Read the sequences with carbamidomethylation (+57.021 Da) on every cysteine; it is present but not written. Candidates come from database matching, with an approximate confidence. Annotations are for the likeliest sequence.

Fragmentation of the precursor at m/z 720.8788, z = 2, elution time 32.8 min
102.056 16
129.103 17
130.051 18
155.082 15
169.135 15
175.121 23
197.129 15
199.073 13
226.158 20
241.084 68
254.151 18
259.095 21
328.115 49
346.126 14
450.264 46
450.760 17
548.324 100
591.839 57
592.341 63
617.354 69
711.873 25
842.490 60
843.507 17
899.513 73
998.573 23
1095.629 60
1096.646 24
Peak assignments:
175.121,y1 +R
617.354,y5
842.490,y7 +PK
899.513,y8 +G
450.264,y8^2
998.573,y9 +V
1095.629,y10 +P
548.324,y10^2
591.839,y11^2 +S
130.051,b1 +[Acetyl]-S
259.095,b2 +E
346.126,b3 +S
241.084,b2-18
328.115,b3-18
102.056,a1
711.873,precursor-18^2
155.082,int GP
169.135,int PV-28
197.129,int PV
226.158,int PK
254.151,int PVG
592.341,y11^2 iso1
Proposed peptide: [Acetyl]-SESPVGPKPTMLR (0.99)
Chemical formula: C62H105N17O20S | Calculated mass: 1439.7443 Da | Precursor mass error: -0.8 ppm | Intensity explained: 91% | Bond coverage: 8 of 12 | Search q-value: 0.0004 | Protein: Tensin-3 (Tns3, Q5SSZ5) | Residues: 892-904 | Stretches of unproven order: P7-K8, P9-L12

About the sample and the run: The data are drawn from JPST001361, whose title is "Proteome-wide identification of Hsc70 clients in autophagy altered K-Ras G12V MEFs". Organism(s): Mus musculus. The sample: strain: mouse embryonic fibroblasts, K-Ras G12V; material: cells; extract: Hsc70 co-immunoprecipitation. Enzyme used for proteolysis: trypsin. Mass spectrometer used: Q Exactive.